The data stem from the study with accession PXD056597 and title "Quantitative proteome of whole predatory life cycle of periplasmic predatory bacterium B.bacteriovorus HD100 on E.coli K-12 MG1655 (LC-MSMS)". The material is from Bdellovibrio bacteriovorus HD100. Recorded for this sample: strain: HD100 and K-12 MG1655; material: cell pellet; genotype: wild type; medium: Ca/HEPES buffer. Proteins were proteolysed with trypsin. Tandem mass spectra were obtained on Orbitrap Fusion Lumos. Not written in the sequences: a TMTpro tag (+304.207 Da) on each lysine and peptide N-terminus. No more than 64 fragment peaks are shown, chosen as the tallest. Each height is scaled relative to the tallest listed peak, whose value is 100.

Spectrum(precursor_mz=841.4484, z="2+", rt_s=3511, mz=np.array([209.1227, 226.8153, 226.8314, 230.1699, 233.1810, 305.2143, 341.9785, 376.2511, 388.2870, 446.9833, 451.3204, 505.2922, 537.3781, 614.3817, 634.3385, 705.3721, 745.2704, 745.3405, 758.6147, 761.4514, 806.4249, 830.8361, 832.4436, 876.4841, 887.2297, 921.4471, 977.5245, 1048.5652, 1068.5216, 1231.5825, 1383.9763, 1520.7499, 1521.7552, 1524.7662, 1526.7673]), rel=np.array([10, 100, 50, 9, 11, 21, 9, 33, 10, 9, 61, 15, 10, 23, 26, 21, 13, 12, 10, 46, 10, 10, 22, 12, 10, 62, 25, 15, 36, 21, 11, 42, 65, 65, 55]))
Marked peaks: 451.3204 [y1 +K] | 614.3817 [y2 +Y] | 761.4514 [y3 +F] | 876.4841 [y4 +D] | 977.5245 [y5 +T] | 1048.5652 [y6 +A] | 376.2511 [b1 +A] | 505.2922 [b2 +E] | 634.3385 [b3 +E] | 705.3721 [b4 +A] | 806.4249 [b5 +T] | 921.4471 [b6 +D] | 1068.5216 [b7 +F] | 1231.5825 [b8 +Y] | 832.4436 [p-H2O++] | 305.2143 [tag ion]
Peptide call: AEEATDFYK (99%)
PTMs: only the fixed ones
Formula: C64[13C]14H118N12[15N]4O24
Mass error: -2.0 ppm
Matched intensity: 47%
Bonds covered: 8 of 8
Species: Bdellovibrio bacteriovorus
Neutral mass: 1680.882 Da